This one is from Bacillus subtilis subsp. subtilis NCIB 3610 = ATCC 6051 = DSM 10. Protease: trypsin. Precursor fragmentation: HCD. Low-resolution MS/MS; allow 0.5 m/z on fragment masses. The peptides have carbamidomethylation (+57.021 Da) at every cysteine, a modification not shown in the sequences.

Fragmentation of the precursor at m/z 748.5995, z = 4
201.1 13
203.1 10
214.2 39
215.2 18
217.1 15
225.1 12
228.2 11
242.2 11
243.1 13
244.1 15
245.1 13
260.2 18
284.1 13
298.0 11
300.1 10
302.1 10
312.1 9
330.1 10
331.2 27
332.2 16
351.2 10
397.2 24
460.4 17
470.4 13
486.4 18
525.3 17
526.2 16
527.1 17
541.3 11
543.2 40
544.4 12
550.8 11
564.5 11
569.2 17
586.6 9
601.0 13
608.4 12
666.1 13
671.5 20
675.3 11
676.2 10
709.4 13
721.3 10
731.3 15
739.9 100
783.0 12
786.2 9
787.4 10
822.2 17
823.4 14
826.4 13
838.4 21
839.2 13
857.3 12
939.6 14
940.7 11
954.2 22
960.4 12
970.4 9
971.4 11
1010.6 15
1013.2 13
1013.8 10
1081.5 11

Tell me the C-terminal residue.
Lysine, symbol K.

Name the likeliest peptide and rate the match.
LSEM[+15.9949]NPDHIFVQFSDDENADKPDALK [confident]

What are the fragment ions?
260.2  y2
331.2  y3
543.2  y5
671.5  y6
857.3  y8
971.4  y9
486.4  y9(2+)
709.4  y13(2+)
783.0  y14(2+)
201.1  b2
330.1  b3
601.0  b10(2+)
242.2  y2-H2O
243.1  y2-NH3
525.3  y5-H2O
312.1  b3-H2O
302.1  a3
786.2  y7 or b7-NH3
544.4  y5 iso1

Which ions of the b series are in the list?
b2, b3 and b10.